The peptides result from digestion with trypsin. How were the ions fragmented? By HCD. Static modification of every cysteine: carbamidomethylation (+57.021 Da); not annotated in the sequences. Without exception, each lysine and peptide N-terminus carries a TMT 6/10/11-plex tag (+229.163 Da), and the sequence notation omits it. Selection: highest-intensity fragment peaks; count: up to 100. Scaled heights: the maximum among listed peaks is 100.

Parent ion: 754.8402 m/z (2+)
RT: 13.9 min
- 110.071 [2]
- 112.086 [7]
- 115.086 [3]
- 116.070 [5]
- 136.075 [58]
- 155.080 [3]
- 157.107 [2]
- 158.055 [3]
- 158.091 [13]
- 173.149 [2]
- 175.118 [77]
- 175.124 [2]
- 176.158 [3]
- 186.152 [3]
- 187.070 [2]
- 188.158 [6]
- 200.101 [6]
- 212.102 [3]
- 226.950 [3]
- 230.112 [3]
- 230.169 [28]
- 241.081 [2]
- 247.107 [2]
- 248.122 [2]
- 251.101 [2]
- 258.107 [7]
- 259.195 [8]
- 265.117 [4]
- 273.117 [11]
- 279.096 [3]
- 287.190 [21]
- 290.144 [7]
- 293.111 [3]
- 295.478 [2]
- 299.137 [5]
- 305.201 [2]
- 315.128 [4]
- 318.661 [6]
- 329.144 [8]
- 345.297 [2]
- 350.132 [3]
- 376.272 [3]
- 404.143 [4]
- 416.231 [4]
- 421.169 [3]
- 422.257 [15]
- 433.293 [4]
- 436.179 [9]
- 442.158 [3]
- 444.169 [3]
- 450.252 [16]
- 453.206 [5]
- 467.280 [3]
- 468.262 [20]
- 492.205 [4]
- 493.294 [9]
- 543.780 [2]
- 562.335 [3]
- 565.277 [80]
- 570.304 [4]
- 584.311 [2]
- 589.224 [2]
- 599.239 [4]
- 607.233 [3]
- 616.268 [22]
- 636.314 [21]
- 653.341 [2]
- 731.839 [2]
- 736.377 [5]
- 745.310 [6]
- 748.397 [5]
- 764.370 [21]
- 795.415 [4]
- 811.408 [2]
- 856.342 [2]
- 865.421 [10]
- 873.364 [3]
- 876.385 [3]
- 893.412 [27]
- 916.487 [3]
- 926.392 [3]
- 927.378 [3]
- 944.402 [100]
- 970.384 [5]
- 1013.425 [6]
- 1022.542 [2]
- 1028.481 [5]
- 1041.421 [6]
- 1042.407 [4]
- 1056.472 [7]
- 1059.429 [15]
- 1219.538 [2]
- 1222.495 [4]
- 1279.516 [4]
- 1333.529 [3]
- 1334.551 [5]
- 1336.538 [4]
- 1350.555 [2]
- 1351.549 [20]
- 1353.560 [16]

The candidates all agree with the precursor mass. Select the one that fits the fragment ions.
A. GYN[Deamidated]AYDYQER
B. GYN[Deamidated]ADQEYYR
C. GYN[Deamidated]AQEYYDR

C, peptide GYN[Deamidated]AQEYYDR. Ion types: b and y; matched: 10 for A, 10 for B and 17 for C.

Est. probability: 99%
Annotated peaks: imm R-NH3 (112.086) | imm Y (136.075) | y1-H2O (157.107) | y1-NH3 (158.091) | y1 (175.118) | internal N[Deamidated]A (187.070) | internal AQ (200.101) | internal QE-CO (230.112) | cleaved tag (230.169) | internal YN[Deamidated]-CO (251.101) | internal QE (258.107) | a1 (259.195) | internal EY-CO (265.117) | y2-NH3 (273.117) | internal YN[Deamidated] (279.096) | b1 (287.190) | y2 (290.144) | internal EY (293.111) | internal N[Deamidated]AQ (315.128) | internal AQE (329.144) | internal YN[Deamidated]A (350.132) | internal QEY (421.169) | a2 (422.257) | y3-NH3 (436.179) | internal YYD (442.158) | internal N[Deamidated]AQE (444.169) | b2 (450.252) | y3 (453.206) | internal AQEY (492.205) | b3 (565.277) | y4-NH3 (599.239) | y4 (616.268) | b4 (636.314) | a5 (736.377) | y5 (745.310) | b5 (764.370) | y6-NH3 (856.342) | a6 (865.421) | y6 (873.364) | b6-NH3 (876.385) | b6 (893.412) | y7-H2O (926.392) | y7-NH3 (927.378) | y7 (944.402) | a7 (1028.481) | y8-H2O (1041.421) | y8-NH3 (1042.407) | b7 (1056.472) | y8 (1059.429) | b8 (1219.538) | y9 (1222.495)